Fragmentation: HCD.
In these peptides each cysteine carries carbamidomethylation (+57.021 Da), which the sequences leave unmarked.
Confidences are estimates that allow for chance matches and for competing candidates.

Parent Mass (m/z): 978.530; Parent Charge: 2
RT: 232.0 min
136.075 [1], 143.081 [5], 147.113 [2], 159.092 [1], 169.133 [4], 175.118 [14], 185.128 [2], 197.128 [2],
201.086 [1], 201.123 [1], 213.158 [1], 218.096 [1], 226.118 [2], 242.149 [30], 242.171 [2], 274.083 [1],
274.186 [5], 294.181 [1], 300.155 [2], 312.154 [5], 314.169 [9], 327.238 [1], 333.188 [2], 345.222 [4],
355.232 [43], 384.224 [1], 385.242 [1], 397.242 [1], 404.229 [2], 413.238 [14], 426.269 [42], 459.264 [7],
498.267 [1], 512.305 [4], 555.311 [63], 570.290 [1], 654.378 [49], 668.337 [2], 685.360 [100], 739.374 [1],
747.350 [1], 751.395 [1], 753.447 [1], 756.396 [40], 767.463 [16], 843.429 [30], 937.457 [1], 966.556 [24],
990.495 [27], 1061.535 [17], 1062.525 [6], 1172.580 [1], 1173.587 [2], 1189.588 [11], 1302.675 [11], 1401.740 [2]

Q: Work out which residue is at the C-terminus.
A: The residue is arginine (R).

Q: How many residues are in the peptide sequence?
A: A total of 18 residues.

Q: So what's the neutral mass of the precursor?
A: 1955.045 Da, the result of (m/z minus 1.00728) times 2.

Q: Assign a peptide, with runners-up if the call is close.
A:
1. [+43.0058]-VVLAEVIQAFSAPENAVR 99%

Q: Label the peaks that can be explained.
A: 685.360: y6 | 555.311: b5 | 654.378: b6 | 355.232: b3 | 426.269: b4 | 756.396: y7 | 843.429: y8 | 242.149: b2 | 990.495: y9 | 966.556: b9 | 1061.535: y10 | 767.463: b7 | 175.118: y1 | 413.238: int VLAE | 1302.675: y12 | 1189.588: y11 | 314.169: int LAE | 459.264: y4 | 274.186: y2 | 143.081: b1 | 345.222: y3 | 668.337: y6-17 | 185.128: int LA | 1401.740: y13 | 300.155: int AEV | 739.374: y7-17 | 201.086: int AE | 213.158: int VL | 327.238: a3

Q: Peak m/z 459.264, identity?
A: m/z 459.264 represents y4, namely the last 4 residues (NAVR), charge 1+.

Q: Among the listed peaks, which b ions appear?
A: b1, b2, b3, b4, b5, b6, b7 and b9.

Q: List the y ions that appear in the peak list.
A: y1, y2, y3, y4, y6, y7, y8, y9, y10, y11, y12 and y13.